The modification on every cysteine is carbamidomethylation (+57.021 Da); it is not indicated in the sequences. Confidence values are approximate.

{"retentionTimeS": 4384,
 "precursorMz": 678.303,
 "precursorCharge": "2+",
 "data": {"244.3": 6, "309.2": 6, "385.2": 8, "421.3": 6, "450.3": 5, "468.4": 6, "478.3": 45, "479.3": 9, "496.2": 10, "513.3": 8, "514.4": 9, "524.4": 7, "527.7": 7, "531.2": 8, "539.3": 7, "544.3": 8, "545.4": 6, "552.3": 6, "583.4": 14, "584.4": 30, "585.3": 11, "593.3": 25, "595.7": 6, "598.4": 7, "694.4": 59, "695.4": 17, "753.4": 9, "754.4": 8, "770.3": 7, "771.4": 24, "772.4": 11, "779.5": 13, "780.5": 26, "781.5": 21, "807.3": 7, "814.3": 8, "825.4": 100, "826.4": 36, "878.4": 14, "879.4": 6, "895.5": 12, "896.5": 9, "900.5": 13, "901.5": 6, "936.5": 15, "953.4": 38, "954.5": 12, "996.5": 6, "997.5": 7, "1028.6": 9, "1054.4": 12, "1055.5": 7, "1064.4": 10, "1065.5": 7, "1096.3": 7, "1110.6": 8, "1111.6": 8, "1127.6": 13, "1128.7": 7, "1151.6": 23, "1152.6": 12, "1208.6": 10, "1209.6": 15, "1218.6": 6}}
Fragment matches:
- 825.4: y7
- 694.4: y6
- 478.3: y4
- 953.4: y8
- 826.4: y7 iso1
- 593.3: y5
- 1151.6: y10
- 695.4: y6 iso1
- 1209.6: b11
- 936.5: y8-17
- 878.4: b8
- 954.5: y8 iso1
- 1152.6: y10 iso1
- 1054.4: y9
- 1208.6: y11
- 479.3: y4 iso1
- 385.2: b4-18
- 513.3: b5-18
- 531.2: b5
- 1096.3: b10
- 807.3: y7-18
- 527.7: y9^2+
- 1055.5: y9 iso1
- 879.4: b8 iso1
Proposed peptides:
#1 M[+15.9949]GPTQMTDSMIK: 99%
Modified residues: oxidation on M1
Calculated mass: 1354.5931 Da
Explained intensity: 56%
Bond coverage: 10 of 11
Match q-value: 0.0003
Order not shown by the fragments: S9-M10

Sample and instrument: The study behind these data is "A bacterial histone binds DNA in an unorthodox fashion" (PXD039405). Whole cell extracts or sucrose-gradient fractions digested with LysC/trypsin (iST PreOmics kit); nano-LC C18 with DMSO/formic acid gradients; data-dependent positive mode on Q Exactive (HCD) or LTQ Orbitrap Velos (CID); MaxQuant label-free quantification. Sample details: organism: Bdellovibrio bacteriovorus; material: cells; extract: sucrose gradient top fraction (soluble cytosolic proteins); method: LTQ Orbitrap Velos, CID, 120 min stepped gradient. Proteins were digested with trypsin. Acquired with CID fragmentation. Fragments were measured at unit resolution, so match them within 0.5 m/z.